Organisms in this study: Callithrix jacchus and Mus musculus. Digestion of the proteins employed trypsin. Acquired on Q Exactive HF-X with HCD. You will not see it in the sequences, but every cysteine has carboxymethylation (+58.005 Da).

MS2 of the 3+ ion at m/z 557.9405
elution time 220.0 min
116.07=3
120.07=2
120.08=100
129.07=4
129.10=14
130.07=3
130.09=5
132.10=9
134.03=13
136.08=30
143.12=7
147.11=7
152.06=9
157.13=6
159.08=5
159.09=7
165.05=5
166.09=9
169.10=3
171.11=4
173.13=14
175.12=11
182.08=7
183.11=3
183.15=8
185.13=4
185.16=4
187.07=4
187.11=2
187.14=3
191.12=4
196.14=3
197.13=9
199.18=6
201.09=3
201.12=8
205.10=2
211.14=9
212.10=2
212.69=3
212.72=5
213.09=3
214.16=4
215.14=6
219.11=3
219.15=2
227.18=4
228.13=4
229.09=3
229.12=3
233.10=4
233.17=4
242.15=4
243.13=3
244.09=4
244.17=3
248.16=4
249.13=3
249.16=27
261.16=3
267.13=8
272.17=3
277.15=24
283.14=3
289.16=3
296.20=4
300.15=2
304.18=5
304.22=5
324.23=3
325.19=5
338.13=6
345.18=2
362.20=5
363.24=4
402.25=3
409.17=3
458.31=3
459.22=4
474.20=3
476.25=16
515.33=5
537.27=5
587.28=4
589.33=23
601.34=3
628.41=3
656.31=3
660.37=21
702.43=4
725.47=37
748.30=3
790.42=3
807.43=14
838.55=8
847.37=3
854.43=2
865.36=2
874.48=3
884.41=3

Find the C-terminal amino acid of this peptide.
Residue: lysine (K).

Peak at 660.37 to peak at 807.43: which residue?
Subtraction gives 147.06, which matches the residue mass of phenylalanine (F) (147.07).

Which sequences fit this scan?
1) TGEGFLCVFAINNTK | 99%

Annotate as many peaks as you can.
120.08 = immonium F; 589.33 = y5; 660.37 = y6; 476.25 = y4; 129.10 = y1-H2O; 807.43 = y7; 147.11 = y1; 159.08 = b2; 362.20 = y3; 130.09 = y1-NH3; 459.22 = y4-NH3; 587.28 = b6-H2O; 244.09 = internal GEG; 248.16 = y2; 116.07 = y2-NH3(2+); 474.20 = b5-H2O; 790.42 = y7-NH3; 748.30 = b7-H2O; 847.37 = b8-H2O; 345.18 = y3-NH3

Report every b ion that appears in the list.
b2.

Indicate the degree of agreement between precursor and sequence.
Since the calculated m/z is 557.9397, the error works out to +1.4 ppm.